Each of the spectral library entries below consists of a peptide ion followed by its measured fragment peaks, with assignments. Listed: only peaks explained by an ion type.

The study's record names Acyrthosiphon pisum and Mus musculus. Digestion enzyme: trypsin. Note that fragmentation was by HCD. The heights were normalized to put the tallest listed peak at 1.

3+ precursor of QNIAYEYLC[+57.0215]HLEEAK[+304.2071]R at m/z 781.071
110.071=0.29[imm H] 136.076=0.53[imm Y] 175.119=0.27[y1] 225.098=0.68[b2-18] 226.082=0.53[b2-17] 243.109=1.00[b2]
293.113=0.26[internal YE] 338.182=0.28[b3-18] 339.167=0.69[b3-17] 356.193=0.35[b3] 409.220=0.20[b4-18] 410.203=0.39[b4-17]
593.847=0.30[y7(2+)] 673.862=0.52[y8(2+)] 730.404=0.45[y9(2+)] 807.501=0.18[y4] 811.936=0.67[y10(2+)] 867.952=0.18[y11-17(2+)]
876.457=0.57[y11(2+)] 936.544=0.30[y5] 957.989=0.65[y12(2+)] 958.491=0.86[y12(2+) 13C] 993.508=0.68[y13(2+)] 994.009=0.92[y13(2+) 13C]
1049.629=0.30[y6] 1186.687=0.31[y7] 1346.717=0.28[y8]
Match confidence: 99%

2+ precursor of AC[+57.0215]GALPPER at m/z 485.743
112.087=0.06[imm R-17] 158.092=0.07[y1-17] 175.119=0.44[y1] 204.080=0.13[a2] 218.059=0.08[internal C[+57.0215]G] 232.075=0.14[b2]
289.096=0.48[b3] 332.139=0.07[a4] 360.133=0.09[b4] 384.187=0.07[y3-17] 401.215=0.09[y3] 481.240=0.25[y4-17]
498.267=1.00[y4] 611.351=0.32[y5] 682.388=0.14[y6] 739.409=1.00[y7]
Match confidence: 99%

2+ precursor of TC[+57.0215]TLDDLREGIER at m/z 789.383
112.087=0.08[imm R-17] 158.092=0.07[y1-17] 175.119=0.66[y1] 234.091=0.10[a2] 262.086=0.25[b2] 363.133=0.11[b3]
436.751=1.00[y7(2+)] 474.267=0.19[y4] 494.265=0.53[y8(2+)] 603.310=0.15[y5] 658.844=0.08[y11(2+)] 738.859=0.08[y12(2+)]
742.384=0.13[y6-17] 780.377=0.21[prec-18(2+)] 855.468=0.18[y7-17] 872.497=0.08[y7] 970.496=0.16[y8-17] 975.455=0.07[b8]
1085.523=0.28[y9-17] 1198.607=0.18[y10-17] 1299.655=0.27[y11-17] 1375.653=0.15[a12] 1403.647=0.20[b12]
Match confidence: 99%